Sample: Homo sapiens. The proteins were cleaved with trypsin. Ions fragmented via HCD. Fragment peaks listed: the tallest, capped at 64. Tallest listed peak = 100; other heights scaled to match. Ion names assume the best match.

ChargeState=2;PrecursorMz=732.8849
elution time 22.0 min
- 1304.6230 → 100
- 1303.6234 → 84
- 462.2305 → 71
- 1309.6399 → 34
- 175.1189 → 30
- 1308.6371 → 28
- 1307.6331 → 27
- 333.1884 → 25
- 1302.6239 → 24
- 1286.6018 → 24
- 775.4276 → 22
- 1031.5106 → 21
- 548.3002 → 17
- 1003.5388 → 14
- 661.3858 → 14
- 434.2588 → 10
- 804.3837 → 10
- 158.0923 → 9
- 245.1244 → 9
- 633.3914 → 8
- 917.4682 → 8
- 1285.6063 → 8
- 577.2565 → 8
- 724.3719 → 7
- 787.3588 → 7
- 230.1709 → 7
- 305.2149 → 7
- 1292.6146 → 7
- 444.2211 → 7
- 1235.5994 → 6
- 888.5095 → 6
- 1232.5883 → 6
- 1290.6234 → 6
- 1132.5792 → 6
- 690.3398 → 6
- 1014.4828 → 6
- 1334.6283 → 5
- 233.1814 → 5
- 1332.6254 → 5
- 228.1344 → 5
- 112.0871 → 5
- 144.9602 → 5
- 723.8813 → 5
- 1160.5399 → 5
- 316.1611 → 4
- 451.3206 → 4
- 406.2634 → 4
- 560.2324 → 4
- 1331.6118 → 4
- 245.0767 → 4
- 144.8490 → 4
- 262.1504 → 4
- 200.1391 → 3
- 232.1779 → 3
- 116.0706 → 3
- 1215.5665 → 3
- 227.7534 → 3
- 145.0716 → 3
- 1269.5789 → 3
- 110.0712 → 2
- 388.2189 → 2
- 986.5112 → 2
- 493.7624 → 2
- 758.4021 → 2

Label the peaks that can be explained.
175.1189 -> y1, 262.1504 -> y2, 333.1884 -> y3, 462.2305 -> y4, 577.2565 -> y5, 690.3398 -> y6, 804.3837 -> y7, 917.4682 -> y8, 1031.5106 -> y9, 434.2588 -> b1, 548.3002 -> b2, 661.3858 -> b3, 775.4276 -> b4, 888.5095 -> b5, 1003.5388 -> b6, 1132.5792 -> b7, 158.0923 -> y1-NH3, 245.1244 -> y2-NH3, 316.1611 -> y3-NH3, 444.2211 -> y4-H2O, 560.2324 -> y5-NH3, 787.3588 -> y7-NH3, 1014.4828 -> y9-NH3, 758.4021 -> b4-NH3, 986.5112 -> b6-NH3, 406.2634 -> a1, 633.3914 -> a3, 723.8813 -> p-H2O++, 724.3719 -> p-NH3++, 200.1391 -> internal NI-CO, 228.1344 -> internal NI, 245.0767 -> internal DE, 112.0871 -> imm R-NH3, 305.2149 -> intact tag

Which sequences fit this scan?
{"[+304.2071]-ENINIDEASR": "near certain"}

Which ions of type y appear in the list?
y1, y2, y3, y4, y5, y6, y7, y8 and y9.

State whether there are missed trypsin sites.
The peptide contains none.

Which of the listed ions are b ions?
b1, b2, b3, b4, b5, b6 and b7.